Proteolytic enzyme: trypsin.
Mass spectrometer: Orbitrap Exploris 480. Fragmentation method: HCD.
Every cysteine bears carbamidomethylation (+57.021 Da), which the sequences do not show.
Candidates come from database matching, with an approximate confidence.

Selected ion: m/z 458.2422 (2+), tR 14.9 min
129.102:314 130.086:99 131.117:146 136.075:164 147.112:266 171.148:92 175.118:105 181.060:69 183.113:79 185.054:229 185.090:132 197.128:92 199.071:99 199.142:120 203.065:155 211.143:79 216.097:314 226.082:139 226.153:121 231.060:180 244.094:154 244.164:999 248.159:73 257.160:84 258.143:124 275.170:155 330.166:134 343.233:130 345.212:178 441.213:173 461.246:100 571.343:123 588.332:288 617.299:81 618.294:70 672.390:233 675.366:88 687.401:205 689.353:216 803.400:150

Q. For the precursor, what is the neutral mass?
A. 914.470 Da, the result of (m/z minus 1.00728) times 2.

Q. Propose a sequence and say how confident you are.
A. NETEVVPK [0.99]

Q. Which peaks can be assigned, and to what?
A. 129.102 = y1-H2O | 130.086 = y1-NH3 | 147.112 = y1 | 216.097 = a2 | 226.082 = b2-H2O | 226.153 = y2-H2O | 244.094 = b2 | 244.164 = y2 | 330.166 = TEV internal | 343.233 = y3 | 571.343 = y5 | 672.390 = y6